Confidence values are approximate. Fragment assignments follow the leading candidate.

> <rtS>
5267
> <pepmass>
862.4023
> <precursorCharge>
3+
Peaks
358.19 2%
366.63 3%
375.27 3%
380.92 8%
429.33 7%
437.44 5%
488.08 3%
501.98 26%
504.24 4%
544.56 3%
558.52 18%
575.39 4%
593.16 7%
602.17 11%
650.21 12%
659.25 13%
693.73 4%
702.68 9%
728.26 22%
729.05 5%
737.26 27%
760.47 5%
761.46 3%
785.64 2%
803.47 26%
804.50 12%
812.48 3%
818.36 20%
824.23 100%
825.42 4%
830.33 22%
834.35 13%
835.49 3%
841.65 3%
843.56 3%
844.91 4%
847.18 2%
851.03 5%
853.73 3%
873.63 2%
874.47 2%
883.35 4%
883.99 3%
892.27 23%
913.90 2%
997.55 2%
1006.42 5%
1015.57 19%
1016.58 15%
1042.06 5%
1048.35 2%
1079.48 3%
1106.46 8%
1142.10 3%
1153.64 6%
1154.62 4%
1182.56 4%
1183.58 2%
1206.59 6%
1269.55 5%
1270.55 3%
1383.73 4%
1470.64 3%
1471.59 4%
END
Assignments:
mz,ion
375.27,y3 +AER
504.24,y4 +E
575.39,y5 +A
803.47,y7 +PM
1015.57,y9 +PD
1182.56,y10 +S(ph)
1269.55,y11 +S
1383.73,y12 +N
1470.64,y13 +S
429.33,b2 +(tmt)-QA
760.47,b5 +PPH
380.92,b5 2+
873.63,b6 +I
437.44,b6 2+
501.98,b7 2+ +E
558.52,b8 2+ +L
602.17,b9 2+ +S
659.25,b10 2+ +N
702.68,b11 2+ +S
834.35,b13 2+ +S(ph)P
892.27,b14 2+ +D
650.21,b10-H2O 2+
737.26,b12-H3PO4 2+
785.64,b13-H3PO4 2+
761.46,b5 iso1
804.50,y7 iso1
1016.58,y9 iso1
1183.58,y10 iso1
1270.55,y11 iso1
First choice: (tmt)-QAPPHIELSNSS(ph)PDPMAEAER, 90%
Molecular formula: C103[13C]4H171N29[15N]O40PS | Theoretical neutral mass: 2584.1832 Da | Mass error: +0.7 ppm | Share of listed intensity explained: 51% | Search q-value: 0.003 | Taxon: Homo sapiens | Measured neutral mass: 2584.185 Da | Residues the ladder does not order: Q1-A2, P3-H5, P15-M16, A19-R21

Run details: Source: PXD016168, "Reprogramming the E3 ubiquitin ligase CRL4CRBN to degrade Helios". organism=Homo sapiens. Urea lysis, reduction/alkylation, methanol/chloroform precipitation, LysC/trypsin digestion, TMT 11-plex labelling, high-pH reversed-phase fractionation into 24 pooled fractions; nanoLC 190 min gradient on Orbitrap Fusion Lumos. Sample details: run type: fraction series; strain: Jurkat; material: cells; health: T-cell acute lymphoblastic leukemia cell line; time: 4 hours; tmt channels: vehicle (DMSO) x3, ALV1 1 µM, ALV2 1 µM; fraction: 16. Proteolysis: trypsin. Fragmentation was carried out by CID, with Orbitrap Fusion Lumos as the instrument. Fragments were measured at unit resolution, so match them within 0.5 m/z.